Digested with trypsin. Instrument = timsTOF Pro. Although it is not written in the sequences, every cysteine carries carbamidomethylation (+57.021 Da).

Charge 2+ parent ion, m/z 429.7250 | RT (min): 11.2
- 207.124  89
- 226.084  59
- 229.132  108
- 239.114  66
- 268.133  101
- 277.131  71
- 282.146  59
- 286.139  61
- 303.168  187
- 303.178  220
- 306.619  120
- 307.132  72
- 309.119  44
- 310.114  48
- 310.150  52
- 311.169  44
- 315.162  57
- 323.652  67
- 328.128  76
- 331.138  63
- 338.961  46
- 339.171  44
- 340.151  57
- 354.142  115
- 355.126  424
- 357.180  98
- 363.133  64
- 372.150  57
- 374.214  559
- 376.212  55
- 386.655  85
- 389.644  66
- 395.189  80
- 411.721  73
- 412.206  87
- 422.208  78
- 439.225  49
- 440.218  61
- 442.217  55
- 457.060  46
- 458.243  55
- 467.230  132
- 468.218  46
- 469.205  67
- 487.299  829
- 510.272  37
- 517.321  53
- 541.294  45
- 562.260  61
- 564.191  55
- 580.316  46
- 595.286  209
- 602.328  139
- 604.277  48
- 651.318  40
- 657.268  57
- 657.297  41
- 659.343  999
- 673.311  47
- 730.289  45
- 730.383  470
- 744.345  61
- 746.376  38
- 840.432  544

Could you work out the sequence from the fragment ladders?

For precursor m/z 429.7250 and charge 2+: neutral mass 857.435 Da.

Stepping through the y ions from the C-terminus, beginning from water plus a proton (19.018):
y? 303.178: +284.160 = maybe Q + R; order not shown
y? 374.214: +71.036 = A
y? 487.299: +113.085 = L/I
y? 602.328: +115.029 = D
y? 659.343: +57.015 = G
y? 730.383: +71.040 = A
What is left from the last y ion to MH+: 128.06 = Q

What the steps support is QAGDLA[284.160]; they leave the rest open. Each L may be isoleucine.

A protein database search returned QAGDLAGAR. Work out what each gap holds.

The gap of 284.160 is GAR, calculated 284.160.
Its calculated mass is 857.436 Da, and the precursor gives 857.435.

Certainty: confident, 99%
Ion assignments: 659.343 y(7), 487.299 y(5), 374.214 y(4), 730.383 y(8), 355.126 b(4)-NH3, 303.178 y(3), 595.286 b(7)-H2O, 602.328 y(6), 354.142 b(4)-H2O, 229.132 a(3), 357.180 y(8)-NH3^2, 239.114 b(3)-H2O, 286.139 GDL internal, 372.150 b(4)